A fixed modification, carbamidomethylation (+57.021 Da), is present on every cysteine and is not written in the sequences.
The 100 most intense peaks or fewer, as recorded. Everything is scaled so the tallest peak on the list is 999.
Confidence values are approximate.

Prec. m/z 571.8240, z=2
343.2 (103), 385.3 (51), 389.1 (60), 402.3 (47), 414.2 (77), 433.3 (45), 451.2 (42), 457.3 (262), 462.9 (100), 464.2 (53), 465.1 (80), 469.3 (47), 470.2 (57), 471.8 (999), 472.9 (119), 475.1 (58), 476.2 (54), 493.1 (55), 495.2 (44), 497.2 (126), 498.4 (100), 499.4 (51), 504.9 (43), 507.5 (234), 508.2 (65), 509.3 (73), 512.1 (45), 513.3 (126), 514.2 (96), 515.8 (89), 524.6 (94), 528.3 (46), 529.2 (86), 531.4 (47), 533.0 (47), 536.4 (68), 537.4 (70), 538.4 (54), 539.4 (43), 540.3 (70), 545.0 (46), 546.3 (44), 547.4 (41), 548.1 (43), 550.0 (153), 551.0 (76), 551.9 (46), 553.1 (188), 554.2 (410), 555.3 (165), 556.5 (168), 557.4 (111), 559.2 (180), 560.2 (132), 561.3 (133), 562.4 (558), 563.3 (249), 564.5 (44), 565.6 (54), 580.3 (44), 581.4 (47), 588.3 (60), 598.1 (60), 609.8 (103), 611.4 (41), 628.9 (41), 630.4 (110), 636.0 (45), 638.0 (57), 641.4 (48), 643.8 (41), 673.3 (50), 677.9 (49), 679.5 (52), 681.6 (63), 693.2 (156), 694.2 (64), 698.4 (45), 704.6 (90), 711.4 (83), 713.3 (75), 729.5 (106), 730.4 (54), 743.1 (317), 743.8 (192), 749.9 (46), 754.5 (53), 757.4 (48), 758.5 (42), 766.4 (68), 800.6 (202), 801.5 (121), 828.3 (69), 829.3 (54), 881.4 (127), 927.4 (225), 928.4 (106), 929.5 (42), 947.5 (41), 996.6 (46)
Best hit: (ac)-SNVAVGAILEK, probability 95%
Modified residues: acetylation on the N-terminus
Chemical formula: C50H87N13O17
Calculated monoisotopic mass: 1141.6343 Da
Precursor error: -0.7 ppm
Matched intensity: 19%
Cleavages seen: 6 of 10
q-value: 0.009
Species: Ceratopteris richardii
Order not fixed by the main ion series: N2-V3, G6-A7, L9-K11
Peaks accounted for:
343.2: b3
389.1: y3
414.2: b4
495.2: b5-H2O
507.5: y10(2+)
513.3: b5
562.4: p-H2O(2+)
630.4: y6
641.4: b7
711.4: y7-H2O
729.5: y7
730.4: y7 isotope
754.5: b8
800.6: y8
801.5: y8 isotope

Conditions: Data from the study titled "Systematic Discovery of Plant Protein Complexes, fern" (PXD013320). Source species: Ceratopteris richardii. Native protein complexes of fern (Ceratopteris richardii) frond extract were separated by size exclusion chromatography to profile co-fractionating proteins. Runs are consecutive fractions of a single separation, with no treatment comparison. Experimental condition: run type: fraction series; material: frond extract; extract: native extract, size exclusion chromatography. Digestion protease: trypsin. The measurements were made on Orbitrap Fusion. Fragment masses are of low resolution, good to about 0.5 m/z.